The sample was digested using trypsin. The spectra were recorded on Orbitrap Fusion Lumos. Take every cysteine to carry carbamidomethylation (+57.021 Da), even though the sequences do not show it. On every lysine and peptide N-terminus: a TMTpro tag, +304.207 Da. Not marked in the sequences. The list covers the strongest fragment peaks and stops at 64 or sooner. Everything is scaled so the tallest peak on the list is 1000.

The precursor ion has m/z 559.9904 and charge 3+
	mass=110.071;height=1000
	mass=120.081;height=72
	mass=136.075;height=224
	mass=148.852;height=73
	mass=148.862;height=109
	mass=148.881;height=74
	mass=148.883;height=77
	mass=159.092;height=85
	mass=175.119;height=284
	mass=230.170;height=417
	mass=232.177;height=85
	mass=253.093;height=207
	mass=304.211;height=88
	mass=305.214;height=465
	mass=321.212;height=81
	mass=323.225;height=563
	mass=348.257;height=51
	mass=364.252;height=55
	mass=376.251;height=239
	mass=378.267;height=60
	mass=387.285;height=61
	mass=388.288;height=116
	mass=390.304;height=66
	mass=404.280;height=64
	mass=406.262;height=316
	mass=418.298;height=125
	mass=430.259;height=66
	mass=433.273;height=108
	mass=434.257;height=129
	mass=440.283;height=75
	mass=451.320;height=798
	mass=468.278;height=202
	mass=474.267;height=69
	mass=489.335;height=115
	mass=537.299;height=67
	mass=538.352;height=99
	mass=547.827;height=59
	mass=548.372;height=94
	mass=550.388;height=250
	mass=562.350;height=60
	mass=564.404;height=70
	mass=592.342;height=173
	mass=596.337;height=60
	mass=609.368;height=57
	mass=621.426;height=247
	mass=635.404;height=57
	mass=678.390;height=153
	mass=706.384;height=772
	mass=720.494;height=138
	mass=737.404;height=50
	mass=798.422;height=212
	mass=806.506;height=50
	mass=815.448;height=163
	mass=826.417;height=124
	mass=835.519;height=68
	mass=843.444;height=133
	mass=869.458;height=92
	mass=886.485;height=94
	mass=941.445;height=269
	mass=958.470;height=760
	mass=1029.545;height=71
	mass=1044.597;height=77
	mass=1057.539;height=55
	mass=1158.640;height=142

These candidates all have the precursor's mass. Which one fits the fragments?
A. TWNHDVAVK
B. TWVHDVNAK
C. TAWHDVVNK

Answer: A

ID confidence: high
Peak assignments: Imm-H 110.071, Imm-W 159.092, int(HD) 253.093, cleaved tag 305.214, a1 378.267, b1 406.262, y1 451.320, y2 550.388, b2 592.342, y3 621.426, a3 678.390, b3 706.384, y4 720.494, a4 815.448, b4-NH3 826.417, y5 835.519, b4 843.444, b5-NH3 941.445, b5 958.470, a6 1029.545, b6 1057.539